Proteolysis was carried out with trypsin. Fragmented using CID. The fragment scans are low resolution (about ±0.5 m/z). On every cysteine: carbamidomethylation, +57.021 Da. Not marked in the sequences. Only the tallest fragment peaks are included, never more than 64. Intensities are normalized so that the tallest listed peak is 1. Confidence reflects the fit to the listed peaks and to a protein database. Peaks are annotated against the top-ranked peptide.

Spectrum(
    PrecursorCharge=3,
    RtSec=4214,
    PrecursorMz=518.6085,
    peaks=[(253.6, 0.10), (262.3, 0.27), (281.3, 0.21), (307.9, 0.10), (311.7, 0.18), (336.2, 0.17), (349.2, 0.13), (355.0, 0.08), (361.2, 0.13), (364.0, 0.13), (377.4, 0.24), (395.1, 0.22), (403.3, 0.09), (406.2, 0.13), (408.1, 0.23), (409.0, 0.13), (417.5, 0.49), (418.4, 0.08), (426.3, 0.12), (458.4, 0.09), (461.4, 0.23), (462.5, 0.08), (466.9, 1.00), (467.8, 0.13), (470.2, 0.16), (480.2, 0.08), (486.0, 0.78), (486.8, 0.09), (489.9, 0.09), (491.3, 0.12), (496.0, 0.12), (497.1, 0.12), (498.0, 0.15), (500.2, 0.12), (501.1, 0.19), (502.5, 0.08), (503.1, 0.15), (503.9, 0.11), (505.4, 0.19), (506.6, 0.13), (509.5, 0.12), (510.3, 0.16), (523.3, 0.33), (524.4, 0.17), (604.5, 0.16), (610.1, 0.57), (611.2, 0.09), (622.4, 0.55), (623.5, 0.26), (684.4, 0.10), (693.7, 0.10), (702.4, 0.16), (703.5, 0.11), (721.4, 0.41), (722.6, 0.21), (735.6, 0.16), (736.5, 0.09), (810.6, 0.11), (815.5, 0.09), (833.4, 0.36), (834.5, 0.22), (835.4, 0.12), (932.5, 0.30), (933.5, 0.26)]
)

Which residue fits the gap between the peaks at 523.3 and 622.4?
Gap of 99.1 observed, consistent with residue mass 99.1 for valine (V).

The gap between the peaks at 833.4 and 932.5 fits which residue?
The residue matching the gap of 99.1 is valine (V), residue mass 99.1.

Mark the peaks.
466.9: b9++
486.0: precursor-H3PO4+++
610.1: y12++
622.4: y6+
417.5: b8++
721.4: y7+
833.4: b8+
523.3: y5+
932.5: b9+
262.3: y5++
623.5: y6+ iso1
461.4: y9++
722.6: y7+ iso1
311.7: b7-H3PO4++ or y6++
336.2: b3+
426.3: y4+
693.7: y13++

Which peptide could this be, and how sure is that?
PAS[Phospho]PVTSLVVPAAHK, probability 0.99

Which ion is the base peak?
The peak at m/z 466.9 is b9++: the first 9 residues (PASPVTSLV), charge 2+.

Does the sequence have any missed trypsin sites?
No site was missed.